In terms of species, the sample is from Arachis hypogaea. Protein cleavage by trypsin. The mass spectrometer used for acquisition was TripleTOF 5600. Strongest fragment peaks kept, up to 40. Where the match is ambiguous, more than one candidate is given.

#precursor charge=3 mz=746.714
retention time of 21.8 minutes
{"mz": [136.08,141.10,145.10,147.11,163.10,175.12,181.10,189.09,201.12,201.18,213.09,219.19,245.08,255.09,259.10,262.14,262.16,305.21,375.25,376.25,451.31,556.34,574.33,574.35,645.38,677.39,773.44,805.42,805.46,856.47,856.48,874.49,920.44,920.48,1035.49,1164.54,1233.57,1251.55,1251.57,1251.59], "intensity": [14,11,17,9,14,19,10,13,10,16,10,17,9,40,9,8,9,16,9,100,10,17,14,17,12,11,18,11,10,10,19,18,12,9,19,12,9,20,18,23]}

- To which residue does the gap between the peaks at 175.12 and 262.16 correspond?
  With a residue mass of 87.03, serine (S) matches the gap of 87.04.

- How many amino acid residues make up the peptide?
  Residue count: 18.

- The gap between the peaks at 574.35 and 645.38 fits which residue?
  A gap of 71.03 fits alanine (A), residue mass 71.04.

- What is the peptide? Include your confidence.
  (+304.21)-APTAQTISEDDETSLLSR, 99%

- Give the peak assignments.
  175.12 = y1, 189.09 = int TS, 201.12 = int IS, 245.08 = int ED, 262.16 = y2, 305.21 = tag ion, 376.25 = b1, 556.34 = b3-H2O, 574.35 = b3, 645.38 = b4, 773.44 = b5, 856.48 = b6-H2O, 874.49 = b6, 920.48 = y8, 1035.49 = y9, 1164.54 = y10, 1233.57 = y11-H2O, 1251.57 = y11